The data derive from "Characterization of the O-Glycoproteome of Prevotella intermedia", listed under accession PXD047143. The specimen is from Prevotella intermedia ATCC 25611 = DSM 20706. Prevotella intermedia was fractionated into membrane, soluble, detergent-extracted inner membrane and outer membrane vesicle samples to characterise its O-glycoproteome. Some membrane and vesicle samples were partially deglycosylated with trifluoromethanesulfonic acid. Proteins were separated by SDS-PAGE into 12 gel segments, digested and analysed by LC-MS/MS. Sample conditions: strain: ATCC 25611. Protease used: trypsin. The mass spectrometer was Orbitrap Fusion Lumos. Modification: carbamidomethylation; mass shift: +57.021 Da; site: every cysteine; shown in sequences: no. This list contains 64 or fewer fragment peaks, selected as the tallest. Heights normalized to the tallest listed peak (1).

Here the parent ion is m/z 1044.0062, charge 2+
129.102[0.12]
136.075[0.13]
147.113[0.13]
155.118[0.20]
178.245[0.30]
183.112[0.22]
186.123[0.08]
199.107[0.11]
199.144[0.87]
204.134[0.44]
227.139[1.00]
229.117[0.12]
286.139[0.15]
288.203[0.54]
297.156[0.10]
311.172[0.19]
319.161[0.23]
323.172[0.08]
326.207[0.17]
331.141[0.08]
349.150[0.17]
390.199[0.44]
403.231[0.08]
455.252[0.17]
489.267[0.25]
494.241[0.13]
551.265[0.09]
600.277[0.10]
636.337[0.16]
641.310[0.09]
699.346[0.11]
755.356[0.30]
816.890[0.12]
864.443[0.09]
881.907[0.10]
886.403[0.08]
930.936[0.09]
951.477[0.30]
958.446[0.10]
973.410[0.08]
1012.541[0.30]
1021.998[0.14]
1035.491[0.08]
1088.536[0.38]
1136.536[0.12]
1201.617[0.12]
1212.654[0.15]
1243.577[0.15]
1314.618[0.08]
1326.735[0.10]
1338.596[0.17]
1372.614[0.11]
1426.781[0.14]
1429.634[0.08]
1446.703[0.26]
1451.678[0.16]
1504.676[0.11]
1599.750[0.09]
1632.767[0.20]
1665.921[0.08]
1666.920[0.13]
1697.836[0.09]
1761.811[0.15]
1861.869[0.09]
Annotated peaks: 147.113 [y1 +K], 204.134 [y2 +G], 319.161 [y3 +D], 390.199 [y4 +A], 489.267 [y5 +V], 636.337 [y6 +F], 864.443 [y8 +DI], 951.477 [y9 +S], 1088.536 [y10 +H], 1201.617 [y11 +I], 1446.703 [y14 +GGM], 1632.767 [y16 +GE], 816.890 [y16 2+], 1761.811 [y17 +E], 930.936 [y18 2+ +V], 227.139 [b2 +(+26)-TV], 326.207 [b3 +V], 455.252 [b4 +E], 641.310 [b6 +GE], 755.356 [b8 +GG], 886.403 [b9 +M], 1136.536 [b11 +IH], 1338.596 [b13 +SD], 1451.678 [b14 +I], 1697.836 [b16 +FV], 129.102 [y1-H2O], 186.123 [y2-H2O], 199.144 [a2], 1035.491 [prec-NH3 2+], 229.117 [int. VE], 286.139 [int. VEG]
Leading candidate: (+26)-TVVEGEGGMIHSDIFVADGK (strong)
Calculated mass: 2086.0041 Da
Matched intensity: 60%
Bond coverage: 16 of 19
Observed mass: 2085.998 Da